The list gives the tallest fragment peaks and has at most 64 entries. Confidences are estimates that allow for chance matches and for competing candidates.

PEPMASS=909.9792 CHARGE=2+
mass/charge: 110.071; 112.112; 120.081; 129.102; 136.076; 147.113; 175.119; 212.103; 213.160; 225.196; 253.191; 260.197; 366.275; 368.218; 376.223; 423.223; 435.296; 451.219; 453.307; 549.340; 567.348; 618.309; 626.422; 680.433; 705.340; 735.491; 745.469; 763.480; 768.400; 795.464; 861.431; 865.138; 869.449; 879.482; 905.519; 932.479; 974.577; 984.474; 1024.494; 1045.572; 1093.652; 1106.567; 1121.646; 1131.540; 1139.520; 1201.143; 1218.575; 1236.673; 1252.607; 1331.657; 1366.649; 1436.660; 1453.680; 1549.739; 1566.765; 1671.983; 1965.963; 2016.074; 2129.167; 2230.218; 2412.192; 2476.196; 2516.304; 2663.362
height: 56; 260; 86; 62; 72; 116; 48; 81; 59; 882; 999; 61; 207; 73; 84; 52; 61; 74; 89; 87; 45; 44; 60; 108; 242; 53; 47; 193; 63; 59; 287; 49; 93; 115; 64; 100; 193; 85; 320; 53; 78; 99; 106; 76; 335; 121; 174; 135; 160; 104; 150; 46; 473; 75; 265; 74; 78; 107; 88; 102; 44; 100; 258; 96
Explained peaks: a1 112.112 | y1-H2O 129.102 | imm Y 136.076 | y1 147.113 | a2 225.196 | b2 253.191 | y2 260.197 | b3 366.275 | b4-H2O 435.296 | b4 453.307 | b5-H2O 549.340 | b5 567.348 | y5 618.309 | b6 680.433 | y6 705.340 | b7 795.464 | y8 861.431 | y9 1024.494 | y10 1139.520 | y11 1252.607 | y12 1366.649 | y13-NH3 1436.660 | y13 1453.680 | y14-NH3 1549.739 | y14 1566.765
Candidate: (+26)-LLISNLDYGVSNEDIK
Assignment confidence: 0.75

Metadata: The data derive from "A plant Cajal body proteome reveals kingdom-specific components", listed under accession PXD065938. The sample comes from Nicotiana benthamiana. Sample conditions: material: leaf nuclear fractions and isolated Cajal bodies; extract: fluorescence-activated sorted nuclei and particles, crosslink reversed; method: label-free, Orbitrap Exploris 480, top20 HCD; pooled peak list. Proteins were digested with trypsin. The software merged each recognised isotope cluster into one peak at charge 1.